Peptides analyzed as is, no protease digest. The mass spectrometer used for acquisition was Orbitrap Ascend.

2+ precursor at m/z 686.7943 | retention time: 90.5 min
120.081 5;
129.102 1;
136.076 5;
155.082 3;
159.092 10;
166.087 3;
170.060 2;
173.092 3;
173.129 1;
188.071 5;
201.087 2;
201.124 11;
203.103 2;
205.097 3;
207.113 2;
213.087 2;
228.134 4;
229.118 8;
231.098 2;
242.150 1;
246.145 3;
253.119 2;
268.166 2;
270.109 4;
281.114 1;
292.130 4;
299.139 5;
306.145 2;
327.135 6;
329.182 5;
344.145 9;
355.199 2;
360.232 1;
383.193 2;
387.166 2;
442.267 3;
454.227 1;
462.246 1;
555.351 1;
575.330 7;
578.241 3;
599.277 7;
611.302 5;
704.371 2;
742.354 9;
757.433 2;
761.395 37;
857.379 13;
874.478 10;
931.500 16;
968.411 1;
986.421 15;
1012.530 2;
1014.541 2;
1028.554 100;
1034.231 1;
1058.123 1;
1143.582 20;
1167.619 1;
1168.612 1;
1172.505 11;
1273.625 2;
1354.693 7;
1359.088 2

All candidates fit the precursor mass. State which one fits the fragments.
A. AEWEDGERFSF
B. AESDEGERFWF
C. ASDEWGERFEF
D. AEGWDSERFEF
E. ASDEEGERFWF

The peptide is AEWEDGERFSF (A).

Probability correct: 99%
What each peak is:
mz,ion
166.087,y_1
253.119,y_2
742.354,y_6
857.379,y_7
986.421,y_8
1172.505,y_9
201.087,b_2
387.166,b_3
968.411,y_8-H2O
578.241,y_9-NH3^2+
173.092,a_2
120.081,imm(F)
159.092,imm(W)